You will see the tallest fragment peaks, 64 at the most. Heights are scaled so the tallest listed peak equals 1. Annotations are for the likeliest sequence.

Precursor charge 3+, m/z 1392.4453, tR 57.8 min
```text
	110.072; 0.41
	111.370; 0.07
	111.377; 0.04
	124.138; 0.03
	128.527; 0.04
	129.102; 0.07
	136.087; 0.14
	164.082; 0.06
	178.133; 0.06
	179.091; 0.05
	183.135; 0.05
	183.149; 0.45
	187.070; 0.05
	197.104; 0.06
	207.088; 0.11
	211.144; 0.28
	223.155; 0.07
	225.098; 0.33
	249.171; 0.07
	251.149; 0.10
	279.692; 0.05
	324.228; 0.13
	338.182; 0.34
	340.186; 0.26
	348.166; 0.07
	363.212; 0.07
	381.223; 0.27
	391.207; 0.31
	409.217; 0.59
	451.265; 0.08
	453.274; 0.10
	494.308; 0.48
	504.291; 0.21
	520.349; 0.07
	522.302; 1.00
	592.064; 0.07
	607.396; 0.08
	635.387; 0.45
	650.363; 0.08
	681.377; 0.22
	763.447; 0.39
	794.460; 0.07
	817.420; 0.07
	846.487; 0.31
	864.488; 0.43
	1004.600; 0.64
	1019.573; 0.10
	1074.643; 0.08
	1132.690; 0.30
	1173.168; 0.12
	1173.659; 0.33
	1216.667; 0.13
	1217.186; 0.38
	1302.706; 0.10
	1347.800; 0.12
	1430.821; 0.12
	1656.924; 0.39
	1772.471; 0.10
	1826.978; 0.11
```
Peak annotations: 110.072 = imm H; 183.149 = PI-CO internal; 187.070 = AD internal; 197.104 = SH-CO internal; 207.088 = SH-H2O internal; 211.144 = PI internal; 223.155 = HI-CO internal; 225.098 = SH internal; 251.149 = HI internal; 324.228 = PII internal; 338.182 = LSH internal; 340.186 = PIE internal; 381.223 = a4; 391.207 = b4-H2O; 409.217 = b4; 451.265 = LSHI internal; 453.274 = PIEI internal; 494.308 = a5; 504.291 = b5-H2O; 520.349 = PPIIV internal; 522.302 = b5; 607.396 = a6; 635.387 = b6; 650.363 = b12-NH3^2; 681.377 = y5; 763.447 = b7; 794.460 = y6; 846.487 = b8-H2O; 864.488 = b8; 1004.600 = y8; 1019.573 = y17^2; 1074.643 = b10; 1132.690 = y9; 1173.168 = y20^2; 1216.667 = y21^2; 1347.800 = y11
Best match: ALSHILQTPIEIIQADSPPIIVGEEYSKKPLILVYMR
Reliability: 90%
Lower-ranked matches: none
Mods: none; Mass error: +0.6 ppm; Explained intensity: 78%; Cleavages seen: 14 of 36; Measured neutral mass: 4174.314 Da; Residues the ladder does not order: A1-H4, P9-I10, E11-D16, P18-I20, I21-Y26, S27-K28, P30-L31, L33-R37

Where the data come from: The analysed material came from Homo sapiens. Digestion enzyme: trypsin. Fragmentation mode: HCD.